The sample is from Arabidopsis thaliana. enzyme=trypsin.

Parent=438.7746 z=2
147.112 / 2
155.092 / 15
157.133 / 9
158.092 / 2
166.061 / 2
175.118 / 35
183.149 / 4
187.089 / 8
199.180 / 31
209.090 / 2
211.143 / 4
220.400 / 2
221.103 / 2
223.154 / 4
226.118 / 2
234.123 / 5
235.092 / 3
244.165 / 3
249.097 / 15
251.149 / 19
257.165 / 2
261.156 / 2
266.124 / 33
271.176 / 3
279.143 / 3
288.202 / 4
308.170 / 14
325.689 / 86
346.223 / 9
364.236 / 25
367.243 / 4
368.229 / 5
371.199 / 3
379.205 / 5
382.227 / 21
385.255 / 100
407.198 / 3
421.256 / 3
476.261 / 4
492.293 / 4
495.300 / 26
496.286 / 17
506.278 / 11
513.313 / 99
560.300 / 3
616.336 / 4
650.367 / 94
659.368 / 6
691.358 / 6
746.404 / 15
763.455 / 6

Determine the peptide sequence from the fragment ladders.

Precursor m/z 438.7746, charge 2+, neutral mass 875.535 Da.

Starting from water plus a proton (19.018), the y series reads from the C-terminus:
y1 175.118: +156.100 = R
y2 288.202: +113.084 = L/I
y3 385.255: +97.053 = P
y4 513.313: +128.058 = Q
y5 650.367: +137.054 = H
y6 763.455: +113.088 = L/I
Mass difference, last y ion to MH+: 113.09 = L/I

The b ions, taken from the N-terminus, build up from a proton (1.007):
b? 364.236: +363.229 = an open gap
b? 492.293: +128.057 = Q
Interval from the last b ion to the full peptide (MH+ less H2O): 366.24 = an open gap

Peptide matched to the spectrum: LLHQPLR, computed mass 875.534 Da. These steps cannot tell L from I.

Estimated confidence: 99%
Interpreted peaks: 158.092 (y(1)-NH3); 175.118 (y(1)); 183.149 (int(PL-CO)); 199.180 (a(2)); 211.143 (int(PL)); 223.154 (int(LH-CO)); 226.118 (int(QP)); 251.149 (int(LH)); 266.124 (int(HQ)); 271.176 (y(2)-NH3); 288.202 (y(2)); 325.689 (y(5) 2+); 346.223 (b(3)-H2O); 364.236 (b(3)); 367.243 (y(3)-H2O); 368.229 (y(3)-NH3); 379.205 (int(LHQ)); 382.227 (y(6) 2+); 385.255 (y(3)); 476.261 (int(LHQP)); 492.293 (b(4)); 495.300 (y(4)-H2O); 496.286 (y(4)-NH3); 513.313 (y(4)); 650.367 (y(5)); 763.455 (y(6))